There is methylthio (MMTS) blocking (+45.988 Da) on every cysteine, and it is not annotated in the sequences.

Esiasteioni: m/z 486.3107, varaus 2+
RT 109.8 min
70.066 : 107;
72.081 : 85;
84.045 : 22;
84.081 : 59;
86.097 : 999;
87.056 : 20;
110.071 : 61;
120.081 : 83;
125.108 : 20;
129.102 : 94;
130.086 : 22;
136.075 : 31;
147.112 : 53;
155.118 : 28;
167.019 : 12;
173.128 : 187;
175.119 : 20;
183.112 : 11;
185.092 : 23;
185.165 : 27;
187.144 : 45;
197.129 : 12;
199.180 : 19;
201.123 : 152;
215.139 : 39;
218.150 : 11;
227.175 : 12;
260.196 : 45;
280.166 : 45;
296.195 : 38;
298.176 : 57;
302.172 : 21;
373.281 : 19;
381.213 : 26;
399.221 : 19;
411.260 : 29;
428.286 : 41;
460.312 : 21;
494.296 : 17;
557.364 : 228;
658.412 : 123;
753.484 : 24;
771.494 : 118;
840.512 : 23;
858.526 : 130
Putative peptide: LSLTPSILK
Estimated probability: 99%
Modified residues: none
Theoretical neutral mass: 970.6063 Da
Backbone bonds with an ion: 8 of 8
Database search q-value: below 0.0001
Protein's organism: Saccharomyces cerevisiae
Fragment ions:
y_1: 147.112
y_2: 260.196
y_3: 373.281
y_4: 460.312
y_5: 557.364
y_6: 658.412
y_7: 771.494
y_8: 858.526
b_2: 201.123
y_1-H2O: 129.102
y_1-NH3: 130.086
y_7-H2O: 753.484
y_8-H2O: 840.512
b_2-H2O: 183.112
b_3-H2O: 296.195
b_5-H2O: 494.296
a_2: 173.128
internal-PS: 185.092
internal-LT-CO: 187.144
internal-LT-H2O: 197.129
internal-IL-CO: 199.180
internal-LT: 215.139
internal-IL: 227.175
internal-PSI-H2O: 280.166
internal-PSI: 298.176
internal-SLT: 302.172
internal-SLTP: 399.221
internal-PSIL: 411.260
P immonium: 70.066
K-NH3 immonium: 84.081
L/I immonium: 86.097

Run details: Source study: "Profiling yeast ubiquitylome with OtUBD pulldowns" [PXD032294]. Sample organism: Saccharomyces cerevisiae. Recorded for this sample: material: whole cell lysate, affinity pulldown eluate; medium: YPD; time: mid-exponential phase. The sample was digested using trypsin. Instrument of acquisition: Q Exactive.